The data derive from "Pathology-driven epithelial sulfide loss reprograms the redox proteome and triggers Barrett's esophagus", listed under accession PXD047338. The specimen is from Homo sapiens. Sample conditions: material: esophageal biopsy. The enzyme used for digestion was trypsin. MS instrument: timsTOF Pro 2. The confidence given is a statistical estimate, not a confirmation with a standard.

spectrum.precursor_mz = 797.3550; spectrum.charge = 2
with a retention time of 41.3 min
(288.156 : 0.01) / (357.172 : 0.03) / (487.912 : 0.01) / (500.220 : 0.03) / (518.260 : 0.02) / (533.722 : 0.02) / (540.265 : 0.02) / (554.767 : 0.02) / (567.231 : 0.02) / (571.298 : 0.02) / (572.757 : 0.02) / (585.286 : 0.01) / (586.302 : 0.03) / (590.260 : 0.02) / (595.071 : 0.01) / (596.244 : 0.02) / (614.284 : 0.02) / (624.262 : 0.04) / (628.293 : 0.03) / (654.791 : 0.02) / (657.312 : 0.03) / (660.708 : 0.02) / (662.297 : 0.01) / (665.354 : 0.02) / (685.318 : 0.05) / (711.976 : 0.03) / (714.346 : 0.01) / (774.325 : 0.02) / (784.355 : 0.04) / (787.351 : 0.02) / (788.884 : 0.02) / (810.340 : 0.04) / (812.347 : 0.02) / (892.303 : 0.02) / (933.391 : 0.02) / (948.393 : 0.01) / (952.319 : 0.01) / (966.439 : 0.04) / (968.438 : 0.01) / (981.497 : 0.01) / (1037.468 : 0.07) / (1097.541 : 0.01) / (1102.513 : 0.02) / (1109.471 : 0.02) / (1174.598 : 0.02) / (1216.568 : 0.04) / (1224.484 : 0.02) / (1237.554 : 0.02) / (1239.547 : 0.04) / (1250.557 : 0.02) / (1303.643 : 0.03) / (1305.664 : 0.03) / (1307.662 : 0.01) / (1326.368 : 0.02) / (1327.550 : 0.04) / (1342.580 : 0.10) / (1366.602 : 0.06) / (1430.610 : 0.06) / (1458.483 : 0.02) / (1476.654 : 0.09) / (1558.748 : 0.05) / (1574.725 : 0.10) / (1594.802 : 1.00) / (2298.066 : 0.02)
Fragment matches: 357.172 = b3 | 624.262 = y6 | 628.293 = b6 | 685.318 = b7 | 810.340 = y7 | 966.439 = y9 | 1037.468 = y10 | 1102.513 = y11-CH4SO | 1237.554 = y12 | 1366.602 = y13 | 1430.610 = b14-NH3 | 1476.654 = y14-H2O
ID: VQEAEAGVWGM(+15.99)SEGK
Estimated probability: 0.99
Runners-up: none in contention
Monoisotopic mass: 1592.7141 Da
Mass error: -11.7 ppm
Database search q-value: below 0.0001
Protein match: EH domain-binding protein 1-like protein 1 (EHBP1L1, Q8N3D4)
Species: Homo sapiens
Neutral mass: 1592.695 Da
Order not shown by the fragments: V1-Q2, A4-E5, G10-K15